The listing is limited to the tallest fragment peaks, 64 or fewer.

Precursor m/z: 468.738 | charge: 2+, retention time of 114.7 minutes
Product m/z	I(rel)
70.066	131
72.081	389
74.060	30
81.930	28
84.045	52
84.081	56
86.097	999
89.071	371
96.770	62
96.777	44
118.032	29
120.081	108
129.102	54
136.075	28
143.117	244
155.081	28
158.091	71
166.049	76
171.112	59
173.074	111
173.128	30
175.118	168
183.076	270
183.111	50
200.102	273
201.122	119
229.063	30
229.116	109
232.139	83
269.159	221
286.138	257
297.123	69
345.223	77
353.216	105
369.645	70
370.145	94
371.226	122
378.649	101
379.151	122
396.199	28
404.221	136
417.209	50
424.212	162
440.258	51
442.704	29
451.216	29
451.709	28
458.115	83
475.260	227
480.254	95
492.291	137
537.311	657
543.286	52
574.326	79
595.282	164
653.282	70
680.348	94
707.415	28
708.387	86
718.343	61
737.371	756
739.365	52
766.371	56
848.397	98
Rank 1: AQGGMFLGR
Confidence in the match: 99%
Mods: none; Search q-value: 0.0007; Residues whose order the peaks leave open: A1-Q2, G4-M5
What each peak is:
y1	175.118
y2	232.139
y3	345.223
y4	492.291
y6	680.348
y7	737.371
b2	200.102
y1-NH3	158.091
y4-NH3	475.260
y8-NH3	848.397
b2-NH3	183.076
b4-NH3	297.123
Q-NH3 immonium	84.045
L/I immonium	86.097
F immonium	120.081

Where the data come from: Proteins were subjected to digestion with trypsin. Measured on Q Exactive (HCD).